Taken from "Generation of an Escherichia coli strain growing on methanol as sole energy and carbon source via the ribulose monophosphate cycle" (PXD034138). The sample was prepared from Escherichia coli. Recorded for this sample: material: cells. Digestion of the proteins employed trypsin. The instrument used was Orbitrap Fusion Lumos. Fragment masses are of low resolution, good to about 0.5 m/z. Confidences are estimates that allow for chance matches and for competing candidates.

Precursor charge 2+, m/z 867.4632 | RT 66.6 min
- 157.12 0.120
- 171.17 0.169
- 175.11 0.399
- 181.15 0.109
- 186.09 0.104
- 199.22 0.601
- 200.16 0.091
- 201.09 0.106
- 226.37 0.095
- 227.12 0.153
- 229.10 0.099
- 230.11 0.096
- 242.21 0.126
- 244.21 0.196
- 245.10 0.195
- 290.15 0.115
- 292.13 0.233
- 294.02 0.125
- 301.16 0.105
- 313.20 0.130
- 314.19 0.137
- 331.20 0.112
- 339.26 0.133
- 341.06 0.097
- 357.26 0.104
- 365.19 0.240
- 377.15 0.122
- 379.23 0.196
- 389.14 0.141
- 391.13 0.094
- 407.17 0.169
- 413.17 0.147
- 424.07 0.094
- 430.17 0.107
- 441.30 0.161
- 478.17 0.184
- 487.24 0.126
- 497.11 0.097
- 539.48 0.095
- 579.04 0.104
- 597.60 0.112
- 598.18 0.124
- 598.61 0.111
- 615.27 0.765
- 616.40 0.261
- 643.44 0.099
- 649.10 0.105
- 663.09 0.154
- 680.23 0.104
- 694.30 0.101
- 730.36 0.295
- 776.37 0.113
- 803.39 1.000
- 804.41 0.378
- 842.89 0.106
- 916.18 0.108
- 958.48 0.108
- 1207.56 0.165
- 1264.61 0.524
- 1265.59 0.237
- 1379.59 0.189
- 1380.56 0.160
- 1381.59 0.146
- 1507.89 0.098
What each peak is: 615.27 [y6]; 199.22 [a2]; 1264.61 [y12]; 175.11 [y1]; 730.36 [y7]; 616.40 [y6 M+1]; 1265.59 [y12 M+1]; 1379.59 [y13]; 1207.56 [y11]; 1380.56 [y13 M+1]; 227.12 [b2]; 413.17 [y4-NH3 or y8-H2O(2+)]; 314.19 [y3-NH3]; 313.20 [y3-H2O]; 487.24 [y5]; 331.20 [y3]; 430.17 [y4]
Top hit: IIKDGSYNIDQGVGVR
Posterior probability: 99%
Modifications: none | Formula: C75H124N22O25 | Calculated mass: 1732.9108 Da | Mass error: +0.6 ppm | Bond coverage: 10 of 15 | Neutral mass: 1732.912 Da